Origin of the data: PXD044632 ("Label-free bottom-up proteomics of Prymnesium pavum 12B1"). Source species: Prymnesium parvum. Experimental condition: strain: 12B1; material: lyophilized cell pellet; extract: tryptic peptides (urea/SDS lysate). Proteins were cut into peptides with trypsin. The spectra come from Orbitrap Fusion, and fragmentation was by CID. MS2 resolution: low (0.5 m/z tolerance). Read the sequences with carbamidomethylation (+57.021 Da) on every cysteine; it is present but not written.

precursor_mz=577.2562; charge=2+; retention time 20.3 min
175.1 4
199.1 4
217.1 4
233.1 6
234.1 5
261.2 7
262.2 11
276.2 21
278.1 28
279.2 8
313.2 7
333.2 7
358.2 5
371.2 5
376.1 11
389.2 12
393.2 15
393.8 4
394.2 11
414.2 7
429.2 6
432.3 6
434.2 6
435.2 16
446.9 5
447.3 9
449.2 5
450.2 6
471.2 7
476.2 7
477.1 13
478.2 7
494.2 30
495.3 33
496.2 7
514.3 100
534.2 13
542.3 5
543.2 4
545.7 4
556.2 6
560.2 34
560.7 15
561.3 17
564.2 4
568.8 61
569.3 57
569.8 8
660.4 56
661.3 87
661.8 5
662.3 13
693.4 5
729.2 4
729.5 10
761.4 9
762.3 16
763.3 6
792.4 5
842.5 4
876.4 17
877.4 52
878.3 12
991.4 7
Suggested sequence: YNDTPETASR - confident, 99%
Molecular formula: C47H72N14O20
Calculated monoisotopic mass: 1152.5047 Da
Mass error: -6.0 ppm
Explained intensity: 23%
Cleavages seen: 7 of 9
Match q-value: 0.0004
Source protein: Nodulation protein E (AB1Y20_014637, A0AB34IBD7)
Protein positions: 263-272
Organism: Prymnesium parvum
Precursor neutral mass: 1152.498 Da
Order not shown by the fragments: Y1-N2, P5-E6
Ions assigned:
  175.1 y1
  261.2 b2-NH3
  262.2 y2
  278.1 b2
  333.2 y3
  376.1 b3-NH3
  393.2 b3
  434.2 y4
  476.2 b4-H2O
  477.1 b4-NH3
  494.2 b4
  660.4 y6
  761.4 y7
  876.4 y8